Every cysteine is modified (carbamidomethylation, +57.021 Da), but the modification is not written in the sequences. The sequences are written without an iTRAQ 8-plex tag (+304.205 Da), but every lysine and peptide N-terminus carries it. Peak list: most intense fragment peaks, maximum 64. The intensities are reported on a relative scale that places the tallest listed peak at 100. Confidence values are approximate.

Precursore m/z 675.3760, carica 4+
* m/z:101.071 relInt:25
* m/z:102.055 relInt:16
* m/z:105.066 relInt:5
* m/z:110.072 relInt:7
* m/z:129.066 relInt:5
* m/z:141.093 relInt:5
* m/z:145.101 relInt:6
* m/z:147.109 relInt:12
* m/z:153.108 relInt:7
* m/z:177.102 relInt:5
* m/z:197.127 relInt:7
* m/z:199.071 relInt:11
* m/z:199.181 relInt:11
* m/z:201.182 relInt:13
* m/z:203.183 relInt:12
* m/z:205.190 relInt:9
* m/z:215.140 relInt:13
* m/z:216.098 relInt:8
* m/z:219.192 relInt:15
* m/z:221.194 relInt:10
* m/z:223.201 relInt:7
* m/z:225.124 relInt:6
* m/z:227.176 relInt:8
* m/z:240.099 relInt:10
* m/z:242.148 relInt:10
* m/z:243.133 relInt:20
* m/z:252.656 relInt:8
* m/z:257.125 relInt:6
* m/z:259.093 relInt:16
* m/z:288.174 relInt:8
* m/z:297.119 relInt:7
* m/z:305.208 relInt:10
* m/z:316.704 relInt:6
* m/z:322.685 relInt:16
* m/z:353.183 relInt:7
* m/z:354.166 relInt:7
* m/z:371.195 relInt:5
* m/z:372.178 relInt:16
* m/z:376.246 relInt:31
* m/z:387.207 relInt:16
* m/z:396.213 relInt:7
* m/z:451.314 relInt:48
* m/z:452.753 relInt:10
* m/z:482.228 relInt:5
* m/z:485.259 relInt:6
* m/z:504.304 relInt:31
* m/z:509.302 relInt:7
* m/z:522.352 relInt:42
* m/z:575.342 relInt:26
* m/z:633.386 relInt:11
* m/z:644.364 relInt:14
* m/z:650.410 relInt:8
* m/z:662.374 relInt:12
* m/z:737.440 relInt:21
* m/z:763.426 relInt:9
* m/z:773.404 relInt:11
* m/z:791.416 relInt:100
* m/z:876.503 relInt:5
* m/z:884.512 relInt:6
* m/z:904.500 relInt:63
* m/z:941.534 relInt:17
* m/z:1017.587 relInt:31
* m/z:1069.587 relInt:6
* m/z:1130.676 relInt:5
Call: AQASEILLEELQQGFSQAK
Estimated confidence: 99%
Modified residues: only the fixed ones
Chemical formula: C105[13C]14H196N30[15N]2O38
Bonds covered: 15 of 18
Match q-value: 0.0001
Measured neutral mass: 2697.475 Da
Order not fixed by the main ion series: E9-Q12
Annotated peaks:
mz,ion
101.07,imm Q
102.06,imm E
199.18,int IL-CO
215.14,int EI-CO
216.10,int SQ
225.12,int EI-H2O
227.18,int IL
242.15,int LQ
243.13,int EI
257.13,int QQ
259.09,int EE
376.25,b1
451.31,y1
485.26,int LLEE
504.30,b2
522.35,y2
575.34,b3
633.39,y3-NH3
644.36,b4-H2O
650.41,y3
662.37,b4
737.44,y4
763.43,a5
773.40,b5-H2O
791.42,b5
876.50,a6
884.51,y5
904.50,b6
941.53,y6
1017.59,b7
1069.59,y7
1130.68,b8

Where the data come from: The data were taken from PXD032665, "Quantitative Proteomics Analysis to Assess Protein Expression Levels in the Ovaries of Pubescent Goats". Sample organism: Capra hircus. Experimental condition: strain: Anhui white goat; material: ovary; itraq mix: prepubertal and pubertal ovaries. The protease here was trypsin. MS/MS acquired on Q Exactive HF.